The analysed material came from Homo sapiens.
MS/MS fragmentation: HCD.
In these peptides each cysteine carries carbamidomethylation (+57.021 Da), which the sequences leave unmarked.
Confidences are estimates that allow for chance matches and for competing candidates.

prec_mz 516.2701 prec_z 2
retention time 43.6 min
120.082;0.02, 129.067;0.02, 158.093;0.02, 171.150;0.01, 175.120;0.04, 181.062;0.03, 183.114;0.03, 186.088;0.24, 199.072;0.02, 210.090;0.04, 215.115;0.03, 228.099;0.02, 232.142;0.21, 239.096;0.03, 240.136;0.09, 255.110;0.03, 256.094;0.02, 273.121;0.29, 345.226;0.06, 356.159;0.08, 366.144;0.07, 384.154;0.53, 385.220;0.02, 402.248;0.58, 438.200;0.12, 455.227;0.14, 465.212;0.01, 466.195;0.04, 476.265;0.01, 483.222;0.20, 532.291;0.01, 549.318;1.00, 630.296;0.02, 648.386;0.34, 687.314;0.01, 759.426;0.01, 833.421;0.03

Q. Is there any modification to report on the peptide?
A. Yes, it bears cyclisation to pyroglutamate on the N-terminus.

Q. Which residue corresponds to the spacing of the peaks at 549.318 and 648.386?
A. Peak-to-peak difference 99.068; matches valine (V), residue mass 99.068.

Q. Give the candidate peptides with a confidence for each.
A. (pyro)-QSGQVFGLGR, high, 99%

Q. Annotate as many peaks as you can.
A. 549.318 [y5+], 402.248 [y4+], 384.154 [b4+], 648.386 [y6+], 273.121 [internal SGQ], 186.088 [internal GQ], 232.142 [y2+], 483.222 [b5+], 455.227 [a5+], 356.159 [a4+], 366.144 [b4-H2O+], 345.226 [y3+], 175.120 [y1+], 466.195 [b5-NH3+], 181.062 [b2-H2O+], 255.110 [internal SGQ-H2O], 215.115 [y2-NH3+], 199.072 [b2+], 228.099 [a3+], 385.220 [y4-NH3+], 158.093 [y1-NH3+], 256.094 [b3+], 120.082 [F immonium], 630.296 [b6+], 465.212 [b5-H2O+], 687.314 [b7+], 532.291 [y5-NH3+], 759.426 [y7-NH3+]